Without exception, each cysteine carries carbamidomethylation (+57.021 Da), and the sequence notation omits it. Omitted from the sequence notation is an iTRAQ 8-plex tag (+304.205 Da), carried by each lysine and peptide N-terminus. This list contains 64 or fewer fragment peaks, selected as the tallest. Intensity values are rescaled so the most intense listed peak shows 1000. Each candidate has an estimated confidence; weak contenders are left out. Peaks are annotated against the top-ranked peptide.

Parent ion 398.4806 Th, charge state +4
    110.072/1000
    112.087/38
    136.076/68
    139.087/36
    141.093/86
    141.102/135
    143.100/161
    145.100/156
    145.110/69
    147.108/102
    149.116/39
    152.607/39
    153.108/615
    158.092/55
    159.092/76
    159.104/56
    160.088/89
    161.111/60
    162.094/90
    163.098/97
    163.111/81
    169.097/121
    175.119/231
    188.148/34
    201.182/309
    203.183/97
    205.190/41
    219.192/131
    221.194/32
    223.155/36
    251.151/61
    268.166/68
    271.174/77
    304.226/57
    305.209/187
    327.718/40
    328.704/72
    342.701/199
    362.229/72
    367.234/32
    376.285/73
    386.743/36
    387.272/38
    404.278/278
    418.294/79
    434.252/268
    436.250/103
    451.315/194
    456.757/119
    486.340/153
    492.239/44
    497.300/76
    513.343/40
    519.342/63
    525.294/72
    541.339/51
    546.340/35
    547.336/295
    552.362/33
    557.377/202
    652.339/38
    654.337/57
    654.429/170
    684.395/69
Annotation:
y1	451.315
b1	434.252
b2	547.336
b3	684.395
b3++	342.701
b5++	456.757
a2	519.342
imm. H	110.072
cleaved tag	305.209
Plausible peptides: {"ELHLDNNK": "highly likely, 95%"}
Elemental formula: C55[13C]14H115N19[15N]2O21
Bond coverage: 5 of 7
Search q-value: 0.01
Probably co-isolated: VHPAVVIR/3 at m/z 398.92, with y1 175.119, y3 387.272, y4 486.340, b2 541.339, y5 557.377, y6 654.429

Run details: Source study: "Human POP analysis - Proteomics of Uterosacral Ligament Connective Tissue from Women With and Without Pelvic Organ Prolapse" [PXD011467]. Derived from Homo sapiens. Sample conditions: material: uterosacral ligament connective tissue. The sample was digested using trypsin. Spectrometer: Q Exactive.